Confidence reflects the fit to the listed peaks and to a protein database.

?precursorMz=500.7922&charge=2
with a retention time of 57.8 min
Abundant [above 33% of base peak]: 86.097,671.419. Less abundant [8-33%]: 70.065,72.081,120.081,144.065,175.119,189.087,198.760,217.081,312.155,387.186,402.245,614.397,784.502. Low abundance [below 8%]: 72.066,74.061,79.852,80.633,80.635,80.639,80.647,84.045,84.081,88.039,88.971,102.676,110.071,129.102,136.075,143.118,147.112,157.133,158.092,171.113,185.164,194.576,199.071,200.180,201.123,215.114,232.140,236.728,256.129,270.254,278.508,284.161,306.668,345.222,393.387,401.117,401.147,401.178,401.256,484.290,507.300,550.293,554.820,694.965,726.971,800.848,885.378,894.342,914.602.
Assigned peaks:
  175.119 y1
  232.140 y2
  345.222 y3
  402.245 y4
  614.397 y6
  671.419 y7
  784.502 y8
  217.081 b2
  387.186 b4
  158.092 y1-NH3
  215.114 y2-NH3
  484.290 y5-NH3
  199.071 b2-H2O
  312.155 b3-H2O
  88.039 a1
  189.087 a2
  143.118 int(LG-CO)
  171.113 int(LG)
  72.081 imm V
  74.061 imm T
  86.097 imm L/I
ID: DTLGIVGLGR
Estimated probability: 99%
Modifications: none | Molecular formula: C43H77N13O14 | Precursor error: -1.4 ppm | Intensity explained: 70% | Backbone bonds with an ion: 7 of 9 | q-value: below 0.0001 | Species: Schistosoma mansoni | Observed mass: 999.570 Da | Order not shown by the fragments: D1-T2, I5-V6

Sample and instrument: The sample is from Schistosoma mansoni. Protease for the digest: trypsin. The instrument in this experiment was Q Exactive HF.